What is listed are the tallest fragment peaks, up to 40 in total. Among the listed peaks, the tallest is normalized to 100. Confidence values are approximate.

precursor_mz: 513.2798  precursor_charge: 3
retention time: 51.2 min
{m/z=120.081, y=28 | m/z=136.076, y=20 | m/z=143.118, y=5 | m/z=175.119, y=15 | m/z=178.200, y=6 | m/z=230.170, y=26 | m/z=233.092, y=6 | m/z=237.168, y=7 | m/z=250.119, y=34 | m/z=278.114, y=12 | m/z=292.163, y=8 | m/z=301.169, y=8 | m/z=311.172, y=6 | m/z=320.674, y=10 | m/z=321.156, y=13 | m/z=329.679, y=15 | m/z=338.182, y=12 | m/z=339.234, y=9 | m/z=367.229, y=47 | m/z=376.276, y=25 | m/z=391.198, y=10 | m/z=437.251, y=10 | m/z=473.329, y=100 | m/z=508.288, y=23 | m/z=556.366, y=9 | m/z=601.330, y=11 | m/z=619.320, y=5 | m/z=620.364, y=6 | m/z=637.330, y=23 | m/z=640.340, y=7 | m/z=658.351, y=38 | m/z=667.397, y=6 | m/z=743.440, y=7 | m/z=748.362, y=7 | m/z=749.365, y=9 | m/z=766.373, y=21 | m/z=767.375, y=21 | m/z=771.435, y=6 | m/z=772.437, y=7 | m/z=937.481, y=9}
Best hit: NYIQSLAQM[Oxidation]PK[TMT6plex] (99%)
Modifications: oxidation on M9 and a TMT 6/10/11-plex tag on K11
Precursor mass error: +0.2 ppm
Intensity explained: 38%
Bonds covered: 5 of 10
Observed mass: 1536.818 Da
Residues the ladder does not order: N1-Y2, Q4-Q8
Annotation:
376.276 → y1
473.329 → y2
237.168 → y2^2
620.364 → y3
278.114 → b2
391.198 → b3
556.366 → y3-CH4SO
250.119 → a2
136.076 → imm(Y)
230.170 → whole tag

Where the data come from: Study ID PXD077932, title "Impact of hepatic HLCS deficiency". Species sampled: Mus musculus. Recorded for this sample: run type: fraction series; material: liver; genotype: Hlcs floxed; time: 24 h fasted; tmt mix: eGFP-injected control and iCre-injected Hlcs liver knockout; fraction: 14. The peptides result from digestion with trypsin. Mass spectrometer Orbitrap Fusion Lumos, fragmentation HCD.